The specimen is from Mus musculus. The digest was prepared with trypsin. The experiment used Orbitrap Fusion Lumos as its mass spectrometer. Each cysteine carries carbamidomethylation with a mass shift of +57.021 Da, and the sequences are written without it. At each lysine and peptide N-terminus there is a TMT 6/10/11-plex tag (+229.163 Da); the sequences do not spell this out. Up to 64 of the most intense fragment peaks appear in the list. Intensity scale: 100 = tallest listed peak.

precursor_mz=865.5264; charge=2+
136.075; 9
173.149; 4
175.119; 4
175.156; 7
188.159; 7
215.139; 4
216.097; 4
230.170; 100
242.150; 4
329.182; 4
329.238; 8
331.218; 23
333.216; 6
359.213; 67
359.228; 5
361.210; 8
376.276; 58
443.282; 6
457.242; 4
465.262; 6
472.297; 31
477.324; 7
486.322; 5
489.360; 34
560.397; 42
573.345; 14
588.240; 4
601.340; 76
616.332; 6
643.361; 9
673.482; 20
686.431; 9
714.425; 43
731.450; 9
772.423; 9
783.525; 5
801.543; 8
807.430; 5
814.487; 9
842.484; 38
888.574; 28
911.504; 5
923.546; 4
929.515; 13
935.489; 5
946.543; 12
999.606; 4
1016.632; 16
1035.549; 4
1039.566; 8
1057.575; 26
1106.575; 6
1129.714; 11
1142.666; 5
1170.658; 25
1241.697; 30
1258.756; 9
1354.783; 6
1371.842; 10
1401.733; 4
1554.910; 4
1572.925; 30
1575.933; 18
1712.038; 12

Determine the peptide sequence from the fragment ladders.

The precursor has m/z 865.5264 and charge 2+, which gives a neutral mass of 1729.038 Da.

y ladder, starting at 19.018 for water plus a proton, read from the C-terminus:
y1 376.276: +357.258 = K(+229.16)
y2 489.360: +113.084 = L/I
y3 560.397: +71.037 = A
y4 673.482: +113.085 = L/I
y5 801.543: +128.061 = Q
y6 888.574: +87.031 = S
y7 1016.632: +128.058 = Q
y8 1129.714: +113.082 = L/I
y9 1258.756: +129.042 = E
y10 1371.842: +113.086 = L/I
Subtracting the last y ion from MH+: 358.20 = E with the terminal +229.16

b series from the N-terminal end, starting value H+ (1.007):
b1 359.213: +358.206 = E with the terminal +229.16
b2 472.297: +113.084 = L/I
b3 601.340: +129.043 = E
b4 714.425: +113.085 = L/I
b5 842.484: +128.059 = Q
b6 929.515: +87.031 = S
b7 1057.575: +128.060 = Q
b8 1170.658: +113.083 = L/I
b9 1241.697: +71.039 = A
b10 1354.783: +113.086 = L/I
Gap from the last b ion to MH+ - H2O: 357.25 = K(+229.16)

The spectrum matches EIELQSQLALK, whose calculated mass is 1729.039 Da. The masses do not tell L from I, so that choice is not read from the ladders.

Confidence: firm
Peak identities:
int. QS 216.097
cleaved tag 230.170
int. LQ 242.150
int. LQS 329.182
a1 331.218
b1 359.213
y1 376.276
int. LQSQ 457.242
b2 472.297
y2 489.360
y3 560.397
a3 573.345
b3 601.340
y4 673.482
y10^2+ 686.431
b4 714.425
y5 801.543
a5 814.487
b5 842.484
y6 888.574
b6-H2O 911.504
b6 929.515
y7-NH3 999.606
y7 1016.632
b7-H2O 1039.566
b7 1057.575
y8 1129.714
a8 1142.666
b8 1170.658
b9 1241.697
y9 1258.756
b10 1354.783
y10 1371.842